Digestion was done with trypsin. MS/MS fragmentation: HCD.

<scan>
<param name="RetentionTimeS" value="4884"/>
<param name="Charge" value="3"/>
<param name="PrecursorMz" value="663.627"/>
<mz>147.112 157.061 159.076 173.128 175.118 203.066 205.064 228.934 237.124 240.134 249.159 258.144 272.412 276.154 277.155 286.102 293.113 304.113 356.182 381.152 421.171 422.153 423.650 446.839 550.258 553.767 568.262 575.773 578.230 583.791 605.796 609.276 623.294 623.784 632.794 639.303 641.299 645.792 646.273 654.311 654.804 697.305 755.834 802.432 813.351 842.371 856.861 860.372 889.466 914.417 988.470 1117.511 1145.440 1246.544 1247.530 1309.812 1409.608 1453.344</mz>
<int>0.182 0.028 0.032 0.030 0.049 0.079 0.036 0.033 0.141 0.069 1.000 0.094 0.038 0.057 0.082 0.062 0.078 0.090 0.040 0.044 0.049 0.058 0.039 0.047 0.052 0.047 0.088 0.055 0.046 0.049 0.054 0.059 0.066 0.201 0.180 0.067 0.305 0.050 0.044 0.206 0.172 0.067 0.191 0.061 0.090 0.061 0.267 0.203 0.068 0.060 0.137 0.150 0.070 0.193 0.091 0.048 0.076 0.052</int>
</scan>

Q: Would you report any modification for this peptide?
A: Negative.

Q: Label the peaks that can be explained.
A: 147.112 = y_1 +K; 276.154 = y_2 +E; 568.262 = y_4 +EY; 697.305 = y_5 +E; 860.372 = y_6 +Y; 988.470 = y_7 +K; 1117.511 = y_8 +E; 1246.544 = y_9 +E; 623.784 = y_9^2+; 1409.608 = y_10 +Y; 755.834 = y_11^2+ +T; 813.351 = y_12^2+ +D; 856.861 = y_13^2+ +S; 609.276 = y_14^3+ +L; 277.155 = b_2 +YL; 258.144 = y_2-18; 550.258 = y_4-18; 842.371 = y_6-18; 249.159 = a_2; 203.066 = internal SD; 286.102 = internal SDT-18; 293.113 = internal YE; 304.113 = internal SDT

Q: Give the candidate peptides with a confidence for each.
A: YLSDTYEEKYEEYEK (0.99)